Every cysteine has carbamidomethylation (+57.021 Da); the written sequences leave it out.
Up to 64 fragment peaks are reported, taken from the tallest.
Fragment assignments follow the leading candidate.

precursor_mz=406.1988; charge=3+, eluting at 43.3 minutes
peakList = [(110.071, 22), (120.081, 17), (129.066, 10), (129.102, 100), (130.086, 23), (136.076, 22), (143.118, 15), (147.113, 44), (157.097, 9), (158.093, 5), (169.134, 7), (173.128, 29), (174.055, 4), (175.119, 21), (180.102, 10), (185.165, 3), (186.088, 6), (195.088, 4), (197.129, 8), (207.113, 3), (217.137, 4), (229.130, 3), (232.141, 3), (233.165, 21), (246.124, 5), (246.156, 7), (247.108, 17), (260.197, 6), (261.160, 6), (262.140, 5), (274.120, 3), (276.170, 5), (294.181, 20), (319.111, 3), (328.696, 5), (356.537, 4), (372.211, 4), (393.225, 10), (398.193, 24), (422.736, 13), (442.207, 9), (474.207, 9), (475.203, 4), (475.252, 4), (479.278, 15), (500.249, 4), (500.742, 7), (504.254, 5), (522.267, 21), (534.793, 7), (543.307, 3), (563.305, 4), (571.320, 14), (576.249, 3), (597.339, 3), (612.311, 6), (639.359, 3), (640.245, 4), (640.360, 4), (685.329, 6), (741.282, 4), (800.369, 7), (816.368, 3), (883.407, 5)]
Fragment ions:
y1 +K 147.113
y2 +D 262.140
y4 +NV 475.252
y5 +H 612.311
y7 +GM 800.369
y8^2 +M[+15.9949] 474.207
b2 +GV 157.097
y1-NH3 130.086
y8-CH4SO 883.407
y8-CH4SO^2 442.207
a2 129.102
imm H 110.071
First choice: GVIM[+15.9949]GMHNVDK
Conf.: fair
Not ruled out: GVIMGM[+15.9949]HNVDK, speculative
Source protein: Isocitrate dehydrogenase [NADP] (GQ588_09790, A0A857DJC6) | Species: Dehalobacter restrictus | Observed mass: 1215.575 Da

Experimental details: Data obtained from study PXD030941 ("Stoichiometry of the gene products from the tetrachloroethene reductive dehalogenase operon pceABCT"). This sample is of Dehalobacter restrictus origin. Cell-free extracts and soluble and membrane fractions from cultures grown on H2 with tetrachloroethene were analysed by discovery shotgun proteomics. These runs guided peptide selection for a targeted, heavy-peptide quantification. The sample was digested using trypsin. The instrument was Orbitrap Exploris 480, and the fragmentation method was HCD.